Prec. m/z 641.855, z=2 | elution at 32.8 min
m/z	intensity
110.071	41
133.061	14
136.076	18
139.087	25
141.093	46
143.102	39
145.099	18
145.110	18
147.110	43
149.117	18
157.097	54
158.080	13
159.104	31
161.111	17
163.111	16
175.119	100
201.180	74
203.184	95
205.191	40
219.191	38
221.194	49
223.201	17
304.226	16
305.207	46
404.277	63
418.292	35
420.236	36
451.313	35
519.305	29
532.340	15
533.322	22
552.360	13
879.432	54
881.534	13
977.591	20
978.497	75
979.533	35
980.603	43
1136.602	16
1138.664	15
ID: (+304.21)-VGAVQYADR
Estimated confidence: probable, 90%
Formula: C49[13C]7H91N16[15N]O17; Monoisotopic mass: 1281.6984 Da; Explained intensity: 18%; Precursor neutral mass: 1281.695 Da
Explained peaks:
136.076  Y immonium
175.119  y1
404.277  b1
532.340  b3
879.432  y8

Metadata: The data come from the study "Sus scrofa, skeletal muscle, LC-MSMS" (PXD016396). The sample comes from Sus scrofa domesticus. Muscle lysed in SDS/urea buffer with PMSF, reduced with TCEP, alkylated with iodoacetamide, trypsin digested, iTRAQ 8-plex labelled, pooled and fractionated; nano-LC-MS/MS on an Orbitrap instrument. Recorded for this sample: run type: fraction series; strain: Duroc x Landrace x Large White crossbred; material: longissimus dorsi skeletal muscle; multiplexed diets: control (1.31% lysine), lysine deficiency (0.83% lysine), lysine rescue, pooled reference; fraction: 12. The digesting enzyme was trypsin. The fragmentation method was HCD, and the measurements were made on Orbitrap Fusion.